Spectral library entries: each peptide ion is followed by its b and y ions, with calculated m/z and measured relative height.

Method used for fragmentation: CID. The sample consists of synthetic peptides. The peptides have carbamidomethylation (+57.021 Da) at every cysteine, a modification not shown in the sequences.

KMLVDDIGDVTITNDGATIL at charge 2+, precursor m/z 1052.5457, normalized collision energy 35
MZ 346.234, y 1, assignment y3
MZ 373.227, y 4, assignment b3
MZ 472.295, y 8, assignment b4
MZ 474.292, y 2, assignment y5
MZ 543.779, y 2, assignment b10^2
MZ 587.322, y 11, assignment b5
MZ 589.319, y 3, assignment y6
MZ 594.302, y 2, assignment b11^2
MZ 650.844, y 2, assignment b12^2
MZ 701.368, y 4, assignment b13^2
MZ 702.349, y 18, assignment b6
MZ 703.362, y 10, assignment y7
MZ 758.390, y 5, assignment b14^2
MZ 804.410, y 41, assignment y8
MZ 815.433, y 44, assignment b7
MZ 844.414, y 7, assignment b16^2
MZ 872.455, y 14, assignment b8
MZ 879.933, y 11, assignment b17^2
MZ 917.494, y 19, assignment y9
MZ 930.456, y 43, assignment b18^2
MZ 986.998, y 86, assignment b19^2
MZ 987.482, y 53, assignment b9
MZ 1018.542, y 29, assignment y10
MZ 1086.550, y 74, assignment b10
MZ 1117.610, y 6, assignment y11
MZ 1187.598, y 30, assignment b11
MZ 1232.637, y 4, assignment y12
MZ 1289.658, y 14, assignment y13
MZ 1300.682, y 100, assignment b12
MZ 1401.729, y 20, assignment b13
MZ 1402.742, y 14, assignment y14
MZ 1515.772, y 11, assignment b14
MZ 1517.769, y 3, assignment y15
MZ 1630.799, y 14, assignment b15
MZ 1632.796, y 5, assignment y16
MZ 1687.821, y 2, assignment b16
MZ 1731.865, y 3, assignment y17
MZ 1758.858, y 14, assignment b17
MZ 1844.949, y 4, assignment y18
MZ 1859.906, y 2, assignment b18

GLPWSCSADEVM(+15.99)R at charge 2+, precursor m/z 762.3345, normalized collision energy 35
MZ 421.223, y 1, assignment y3
MZ 541.277, y 1, assignment b5
MZ 550.265, y 2, assignment y4
MZ 665.292, y 3, assignment y5
MZ 677.282, y 100, assignment y11^2
MZ 701.308, y 1, assignment b6
MZ 736.329, y 2, assignment y6
MZ 823.361, y 3, assignment y7
MZ 974.404, y 1, assignment b9
MZ 983.392, y 5, assignment y8
MZ 1070.424, y 8, assignment y9
MZ 1256.503, y 1, assignment y10
MZ 1353.556, y 1, assignment y11

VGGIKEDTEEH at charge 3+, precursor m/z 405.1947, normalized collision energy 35
MZ 156.077, y 1, assignment y1
MZ 157.097, y 6, assignment b2
MZ 285.119, y 3, assignment y2
MZ 327.203, y 7, assignment b4
MZ 350.187, y 2, assignment b7^2
MZ 444.191, y 2, assignment y7^2
MZ 465.232, y 2, assignment b9^2
MZ 500.733, y 2, assignment y8^2
MZ 515.210, y 3, assignment y4
MZ 529.754, y 66, assignment b10^2
MZ 557.754, y 100, assignment y10^2

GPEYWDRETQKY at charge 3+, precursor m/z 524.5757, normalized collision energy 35
MZ 155.081, y 6, assignment b2
MZ 182.081, y 3, assignment y1
MZ 284.124, y 16, assignment b3
MZ 310.176, y 3, assignment y2
MZ 412.717, y 14, assignment y6^2
MZ 438.235, y 6, assignment y3
MZ 447.187, y 9, assignment b4
MZ 452.701, y 9, assignment b7^2
MZ 470.230, y 31, assignment y7^2
MZ 517.222, y 1, assignment b8^2
MZ 539.282, y 5, assignment y4
MZ 563.270, y 56, assignment y8^2
MZ 567.746, y 5, assignment b9^2
MZ 631.775, y 3, assignment b10^2
MZ 633.267, y 6, assignment b5
MZ 644.801, y 100, assignment y9^2
MZ 668.325, y 5, assignment y5
MZ 695.823, y 14, assignment b11^2
MZ 709.323, y 95, assignment y10^2
MZ 748.294, y 3, assignment b6
MZ 757.849, y 3, assignment y11^2
MZ 824.426, y 1, assignment y6
MZ 1262.544, y 2, assignment b10

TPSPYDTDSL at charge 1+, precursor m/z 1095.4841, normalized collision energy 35
MZ 435.209, y 1, assignment y4
MZ 546.256, y 16, assignment b5
MZ 550.235, y 2, assignment y5
MZ 661.283, y 44, assignment b6
MZ 713.299, y 3, assignment y6
MZ 762.330, y 5, assignment b7
MZ 810.352, y 100, assignment y7
MZ 877.357, y 66, assignment b8
MZ 897.384, y 43, assignment y8
MZ 964.389, y 17, assignment b9
MZ 994.436, y 8, assignment y9

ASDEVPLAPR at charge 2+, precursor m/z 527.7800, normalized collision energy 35
MZ 272.172, y 10, assignment y2
MZ 274.103, y 1, assignment b3
MZ 343.209, y 4, assignment y3
MZ 403.146, y 7, assignment b4
MZ 448.745, y 2, assignment y8^2
MZ 456.293, y 1, assignment y4
MZ 502.214, y 62, assignment b5
MZ 553.346, y 100, assignment y5
MZ 652.414, y 9, assignment y6
MZ 712.351, y 3, assignment b7
MZ 781.457, y 2, assignment y7
MZ 783.388, y 8, assignment b8
MZ 896.484, y 3, assignment y8

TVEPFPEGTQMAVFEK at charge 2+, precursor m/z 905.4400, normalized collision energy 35
MZ 330.166, y 2, assignment b3
MZ 423.224, y 6, assignment y3
MZ 522.292, y 2, assignment y4
MZ 574.287, y 3, assignment b5
MZ 593.329, y 2, assignment y5
MZ 618.800, y 18, assignment y11^2
MZ 692.334, y 3, assignment y12^2
MZ 724.370, y 2, assignment y6
MZ 740.861, y 100, assignment y13^2
MZ 800.383, y 3, assignment b7
MZ 805.382, y 27, assignment y14^2
MZ 852.428, y 2, assignment y7
MZ 953.476, y 1, assignment y8
MZ 1010.498, y 5, assignment y9
MZ 1236.593, y 22, assignment y11
MZ 1288.588, y 1, assignment b12
MZ 1387.656, y 4, assignment b13
MZ 1480.714, y 10, assignment y13

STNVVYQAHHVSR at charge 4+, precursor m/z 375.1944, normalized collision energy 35
MZ 175.119, y 1, assignment y1
MZ 189.087, y 9, assignment b2
MZ 262.151, y 1, assignment y2
MZ 278.816, y 2, assignment y7^3
MZ 303.130, y 4, assignment b3
MZ 318.172, y 6, assignment y5^2
MZ 333.170, y 29, assignment y8^3
MZ 353.691, y 22, assignment y6^2
MZ 361.219, y 2, assignment y3
MZ 366.193, y 28, assignment y9^3
MZ 399.216, y 10, assignment y10^3
MZ 402.198, y 28, assignment b4
MZ 417.720, y 29, assignment y7^2
MZ 437.230, y 77, assignment y11^3
MZ 470.913, y 12, assignment y12^3
MZ 498.278, y 3, assignment y4
MZ 499.252, y 100, assignment y8^2
MZ 501.267, y 9, assignment b5
MZ 548.786, y 38, assignment y9^2
MZ 598.320, y 2, assignment y10^2

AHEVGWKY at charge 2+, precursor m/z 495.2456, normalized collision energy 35
MZ 182.081, y 16, assignment y1
MZ 209.103, y 53, assignment b2
MZ 310.176, y 19, assignment y2
MZ 326.676, y 2, assignment y5^2
MZ 338.146, y 36, assignment b3
MZ 391.198, y 2, assignment y6^2
MZ 404.709, y 18, assignment b7^2
MZ 437.214, y 20, assignment b4
MZ 459.727, y 42, assignment y7^2
MZ 553.277, y 20, assignment y4
MZ 652.345, y 41, assignment y5
MZ 680.315, y 100, assignment b6
MZ 781.388, y 66, assignment y6
MZ 808.410, y 24, assignment b7